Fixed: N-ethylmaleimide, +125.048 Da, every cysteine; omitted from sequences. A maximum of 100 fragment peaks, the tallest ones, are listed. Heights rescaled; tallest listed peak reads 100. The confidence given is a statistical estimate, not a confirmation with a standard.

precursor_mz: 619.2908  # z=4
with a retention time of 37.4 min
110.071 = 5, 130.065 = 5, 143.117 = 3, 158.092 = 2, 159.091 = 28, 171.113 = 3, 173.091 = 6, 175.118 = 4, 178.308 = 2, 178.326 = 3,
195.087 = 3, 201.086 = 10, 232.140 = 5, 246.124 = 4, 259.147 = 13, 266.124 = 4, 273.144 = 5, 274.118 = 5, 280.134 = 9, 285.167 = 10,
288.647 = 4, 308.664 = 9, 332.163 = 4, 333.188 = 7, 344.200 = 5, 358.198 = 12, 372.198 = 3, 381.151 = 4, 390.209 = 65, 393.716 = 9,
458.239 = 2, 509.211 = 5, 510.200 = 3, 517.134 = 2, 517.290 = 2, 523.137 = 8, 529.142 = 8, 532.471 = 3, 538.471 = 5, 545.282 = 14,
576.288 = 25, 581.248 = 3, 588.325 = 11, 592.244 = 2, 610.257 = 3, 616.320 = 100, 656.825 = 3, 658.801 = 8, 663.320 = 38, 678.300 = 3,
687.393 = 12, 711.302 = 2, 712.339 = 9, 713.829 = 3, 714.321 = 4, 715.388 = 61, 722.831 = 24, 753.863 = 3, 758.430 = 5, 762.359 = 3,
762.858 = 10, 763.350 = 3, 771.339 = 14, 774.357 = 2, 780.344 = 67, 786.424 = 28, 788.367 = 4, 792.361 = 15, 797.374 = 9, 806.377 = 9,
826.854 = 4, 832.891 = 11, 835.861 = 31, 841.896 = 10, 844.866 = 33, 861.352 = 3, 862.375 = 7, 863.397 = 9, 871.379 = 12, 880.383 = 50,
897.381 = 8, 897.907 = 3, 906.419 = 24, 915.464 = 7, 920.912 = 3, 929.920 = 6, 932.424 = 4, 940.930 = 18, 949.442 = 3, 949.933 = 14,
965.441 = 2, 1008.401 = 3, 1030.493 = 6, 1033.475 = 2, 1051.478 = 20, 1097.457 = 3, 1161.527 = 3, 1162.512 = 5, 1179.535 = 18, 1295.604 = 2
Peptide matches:
#1 RQPYAVAEN[+0.9840]AGHQTSAESWGTGR (secure)
Modifications: deamidation on N9
Error: -1.2 ppm
Share of listed intensity explained: 90%
Precursor neutral mass: 2473.134 Da
Peak assignments: 175.118 is y1, 232.140 is y2, 333.188 is y3, 390.209 is y4, 576.288 is y5, 288.647 is y5++, 663.320 is y6, 332.163 is y6++, 792.361 is y7, 863.397 is y8, 1051.478 is y10, 1179.535 is y11, 658.801 is y12++, 722.831 is y14++, 780.344 is y15++, 844.866 is y16++, 880.383 is y17++, 929.920 is y18++, 965.441 is y19++, 285.167 is b2, 545.282 is b4, 273.144 is b4++, 616.320 is b5, 308.664 is b5++, 715.388 is b6, 358.198 is b6++, 786.424 is b7, 393.716 is b7++, 915.464 is b8, 458.239 is b8++, 1030.493 is b9, 1295.604 is b12, 712.339 is b13++, 762.858 is b14++, 806.377 is b15++, 841.896 is b16++, 906.419 is b17++, 949.933 is b18++, 158.092 is y1-NH3, 372.198 is y4-H2O, 280.134 is y5-NH3++, 774.357 is y7-H2O, 932.424 is y9-H2O, 1033.475 is y10-H2O, 1161.527 is y11-H2O, 1162.512 is y11-NH3, 678.300 is y13-H2O++, 713.829 is y14-H2O++, 714.321 is y14-NH3++, 771.339 is y15-H2O++, 835.861 is y16-H2O++, 871.379 is y17-H2O++, 920.912 is y18-H2O++, 753.863 is b14-H2O++, 797.374 is b15-H2O++, 832.891 is b16-H2O++, 897.907 is b17-NH3++, 940.930 is b18-H2O++, 517.290 is a4, 588.325 is a5, 687.393 is a6, 758.430 is a7, 143.117 is AV-CO internal, 171.113 is AV internal, 173.091 is AE-CO internal, 195.087 is GH internal, 201.086 is AE internal, 246.124 is SW-CO internal, 266.124 is HQ internal, 274.118 is SW internal, 381.151 is N[+0.9840]AGH internal, 110.071 is Imm-H, 159.091 is Imm-W

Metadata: Species listed for the study: Yarrowia lipolytica and Rhodotorula toruloides. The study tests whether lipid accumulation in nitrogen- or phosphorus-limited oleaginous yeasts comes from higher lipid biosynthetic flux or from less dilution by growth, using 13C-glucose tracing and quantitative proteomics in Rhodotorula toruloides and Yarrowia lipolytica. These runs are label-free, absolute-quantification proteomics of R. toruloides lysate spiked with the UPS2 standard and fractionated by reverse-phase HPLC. The sample: strain: IFO0880; material: cells; method: label-free data-dependent acquisition, Orbitrap Fusion Lumos. Proteins were subjected to digestion with trypsin. Fragmentation | HCD.